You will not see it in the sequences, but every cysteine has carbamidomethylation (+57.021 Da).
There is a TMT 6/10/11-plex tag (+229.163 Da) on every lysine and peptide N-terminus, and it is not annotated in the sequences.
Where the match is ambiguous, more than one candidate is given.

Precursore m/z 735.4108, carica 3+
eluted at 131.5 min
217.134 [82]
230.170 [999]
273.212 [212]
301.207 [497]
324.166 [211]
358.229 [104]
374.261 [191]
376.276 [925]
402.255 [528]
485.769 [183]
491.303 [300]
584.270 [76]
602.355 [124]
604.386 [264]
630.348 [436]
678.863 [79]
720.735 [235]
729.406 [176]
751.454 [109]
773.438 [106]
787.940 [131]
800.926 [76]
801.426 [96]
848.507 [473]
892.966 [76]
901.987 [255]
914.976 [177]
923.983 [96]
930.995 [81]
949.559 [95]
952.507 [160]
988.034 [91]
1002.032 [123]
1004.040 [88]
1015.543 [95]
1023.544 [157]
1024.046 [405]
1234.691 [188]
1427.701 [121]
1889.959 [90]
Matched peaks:
376.28  y1 +K
491.30  y2 +D
604.39  y3 +I
751.45  y4 +F
848.51  y5 +P
949.56  y6 +T
1234.69  y9 +PST
787.94  y12++ +PSR
901.99  y14++ +PM
952.51  y15++ +T
301.21  b1 +A
402.26  b2 +T
630.35  b4 +PM
485.77  b7++ +PSR
678.86  b11++
800.93  b13++ +PF
914.98  b15++ +ID
273.21  a1
374.26  a2
602.36  a4
729.41  p-H2O+++
230.17  intact tag
801.43  b13++ isotope
Candidates, best first: {"ATPMPSRPSTTPFIDK": "99%"}
PTMs: only the fixed ones | Chemical formula: C93[13C]8H164N22[15N]2O28S | Precursor mass error: +1.3 ppm | Bond coverage: 10 of 15 | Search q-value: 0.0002 | Source protein: Microtubule-associated protein 4 (MAP4, P27816) | Measured neutral mass: 2203.211 Da

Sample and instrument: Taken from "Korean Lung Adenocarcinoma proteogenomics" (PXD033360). The sample originates from Homo sapiens. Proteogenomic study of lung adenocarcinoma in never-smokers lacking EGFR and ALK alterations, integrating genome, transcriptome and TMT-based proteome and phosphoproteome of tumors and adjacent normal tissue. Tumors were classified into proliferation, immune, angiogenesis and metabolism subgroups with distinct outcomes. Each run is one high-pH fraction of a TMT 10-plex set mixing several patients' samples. Conditions of this sample: material: lung tissue; clinical group: never-smoker lung adenocarcinoma without EGFR or ALK alteration; extract: tryptic peptides, high-pH reversed-phase fraction, global proteome; fraction: 10. The digest was prepared with trypsin. The fragmentation method was HCD, and the measurements were made on Q Exactive.